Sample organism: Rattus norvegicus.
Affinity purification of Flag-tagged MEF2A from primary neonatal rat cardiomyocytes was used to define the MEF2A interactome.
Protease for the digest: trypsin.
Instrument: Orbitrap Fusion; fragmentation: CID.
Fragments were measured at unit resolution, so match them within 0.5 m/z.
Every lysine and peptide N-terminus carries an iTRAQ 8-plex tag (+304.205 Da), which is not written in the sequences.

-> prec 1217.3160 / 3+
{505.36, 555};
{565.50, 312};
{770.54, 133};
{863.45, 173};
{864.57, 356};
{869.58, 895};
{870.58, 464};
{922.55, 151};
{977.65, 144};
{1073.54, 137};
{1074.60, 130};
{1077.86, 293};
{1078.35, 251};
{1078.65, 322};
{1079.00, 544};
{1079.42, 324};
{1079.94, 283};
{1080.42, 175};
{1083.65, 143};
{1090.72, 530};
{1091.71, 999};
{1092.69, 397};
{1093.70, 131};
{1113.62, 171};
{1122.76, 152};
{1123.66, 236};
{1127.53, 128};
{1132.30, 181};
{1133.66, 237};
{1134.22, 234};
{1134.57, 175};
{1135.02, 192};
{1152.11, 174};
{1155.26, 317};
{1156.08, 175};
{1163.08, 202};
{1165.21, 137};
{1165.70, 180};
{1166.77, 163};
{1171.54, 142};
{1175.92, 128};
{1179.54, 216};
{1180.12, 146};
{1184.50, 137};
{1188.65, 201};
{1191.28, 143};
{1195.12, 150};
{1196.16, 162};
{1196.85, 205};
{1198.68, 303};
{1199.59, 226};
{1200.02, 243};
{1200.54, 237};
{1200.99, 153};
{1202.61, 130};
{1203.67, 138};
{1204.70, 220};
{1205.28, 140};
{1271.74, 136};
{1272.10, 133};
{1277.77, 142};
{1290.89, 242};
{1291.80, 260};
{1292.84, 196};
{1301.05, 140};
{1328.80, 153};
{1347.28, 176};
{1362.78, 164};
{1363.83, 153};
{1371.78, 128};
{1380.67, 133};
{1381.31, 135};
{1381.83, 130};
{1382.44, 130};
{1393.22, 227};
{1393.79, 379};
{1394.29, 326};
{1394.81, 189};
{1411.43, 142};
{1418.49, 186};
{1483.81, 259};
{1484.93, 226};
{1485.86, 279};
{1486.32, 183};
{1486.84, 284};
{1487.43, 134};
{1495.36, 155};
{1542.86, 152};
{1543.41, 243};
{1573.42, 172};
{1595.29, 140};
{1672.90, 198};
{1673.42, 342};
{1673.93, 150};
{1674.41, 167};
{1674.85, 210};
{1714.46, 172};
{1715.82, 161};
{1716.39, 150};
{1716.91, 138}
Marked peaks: {"b2+": 505.36, "y2+": 565.50, "b5+": 770.54, "y5+": 864.57, "b6+": 869.58, "b6+ iso1": 870.58, "y6+": 977.65, "b19++": 1079.42, "y18++": 1083.65, "y7+": 1091.71, "y7+ iso1": 1092.69, "b9+": 1122.76, "y8+": 1204.70, "y9+": 1291.80, "y9+ iso1": 1292.84, "y10+": 1362.78, "y10+ iso1": 1363.83, "b25++": 1393.22, "b27++": 1486.32, "b28++": 1542.86}
Possible sequences:
#1 TVPPAVPGVTFLSGGQSEEEASINLN(deam)AINK isolated at M+1	leaning
#2 TVPPAVPGVTFLSGGQ(deam)SEEEASINLN(deam)AINK	doubtful